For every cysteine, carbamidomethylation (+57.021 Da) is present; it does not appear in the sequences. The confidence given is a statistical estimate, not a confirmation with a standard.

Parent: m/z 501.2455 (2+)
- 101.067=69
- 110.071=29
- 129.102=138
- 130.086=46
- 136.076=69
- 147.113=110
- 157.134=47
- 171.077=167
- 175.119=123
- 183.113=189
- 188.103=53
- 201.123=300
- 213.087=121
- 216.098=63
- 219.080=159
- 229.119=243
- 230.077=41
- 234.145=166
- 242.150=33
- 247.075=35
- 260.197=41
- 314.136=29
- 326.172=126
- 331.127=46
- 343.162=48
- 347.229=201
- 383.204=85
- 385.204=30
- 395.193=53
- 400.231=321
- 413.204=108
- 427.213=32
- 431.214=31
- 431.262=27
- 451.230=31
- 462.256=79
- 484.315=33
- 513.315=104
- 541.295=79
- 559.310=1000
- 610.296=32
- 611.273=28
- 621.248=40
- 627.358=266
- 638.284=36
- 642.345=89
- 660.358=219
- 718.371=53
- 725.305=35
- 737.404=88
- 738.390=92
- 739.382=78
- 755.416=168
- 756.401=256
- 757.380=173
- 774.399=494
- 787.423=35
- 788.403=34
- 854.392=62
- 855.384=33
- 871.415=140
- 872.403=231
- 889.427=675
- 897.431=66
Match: DMQNLPQR
Match confidence: 0.99
Modifications: none; Intensity explained: 17%; Cleavages seen: 5 of 7; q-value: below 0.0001; Protein: Uncharacterized protein (g.37955, A0A1B6GYM4); Position in protein: 557-564; Observed mass: 1000.476 Da; Stretches of unproven order: D1-M2, P6-Q7
Peak identities: 175.119 = y1; 219.080 = a2; 247.075 = b2; 383.204 = y3-17; 400.231 = y3; 513.315 = y4; 627.358 = y5; 738.390 = y6-17; 755.416 = y6
Further peaks fit a co-eluting peptide: LDNTPDLSK, charge 2, m/z 501.76; its peaks: 147.113 = y1; 229.119 = b2; 234.145 = y2; 343.162 = b3; 347.229 = y3; 462.256 = y4; 559.310 = y5; 660.358 = y6; 774.399 = y7; 889.427 = y8

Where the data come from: The sample: organism: Cuerna striata; material: spermatostyles (pooled from several males); extract: SDS-PAGE gel slice, in-gel tryptic digest; fraction: gel slice 2. Proteins were subjected to digestion with trypsin. Acquired on Orbitrap Fusion Lumos.